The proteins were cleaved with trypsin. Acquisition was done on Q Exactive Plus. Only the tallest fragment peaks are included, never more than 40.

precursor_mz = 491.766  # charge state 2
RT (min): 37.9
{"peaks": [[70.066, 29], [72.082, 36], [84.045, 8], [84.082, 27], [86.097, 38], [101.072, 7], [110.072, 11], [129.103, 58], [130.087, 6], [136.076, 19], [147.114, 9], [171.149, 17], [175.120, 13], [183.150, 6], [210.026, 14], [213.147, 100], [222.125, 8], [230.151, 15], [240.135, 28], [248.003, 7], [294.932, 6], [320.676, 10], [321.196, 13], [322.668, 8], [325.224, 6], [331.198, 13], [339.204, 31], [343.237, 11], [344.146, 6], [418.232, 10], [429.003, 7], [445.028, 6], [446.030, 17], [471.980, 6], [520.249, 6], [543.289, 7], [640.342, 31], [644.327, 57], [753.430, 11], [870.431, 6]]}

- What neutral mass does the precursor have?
  981.517 Da, where the mass equals 2 times (m/z − 1.00728).

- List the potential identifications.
  (-17.03)-QKVPESPSK
Estimated confidence: very strong, 99%

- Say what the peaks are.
  y1-18 (129.10), y6 (644.33), Imm-V (72.08), b3 (339.20), Imm-P (70.07), b2 (240.14), Imm-K-17 (84.08), b3-18 (321.20), y3 (331.20), y4 (418.23), y1 (147.11), b2-18 (222.13), y6^2 (322.67), a1 (84.05), Imm-Q (101.07), internal KVP (325.22), y1-17 (130.09)

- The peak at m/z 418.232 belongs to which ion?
  m/z 418.232 is assigned as y4, that is, the last 4 residues (SPSK), charge 1+.

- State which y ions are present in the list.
  y1, y3, y4 and y6.

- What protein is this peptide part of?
  UDP-N-acetylglucosamine transferase subunit ALG13 (Alg13, Q9D8C3), residues 435 to 443.

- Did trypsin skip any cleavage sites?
  Count: 1. Location: after K2.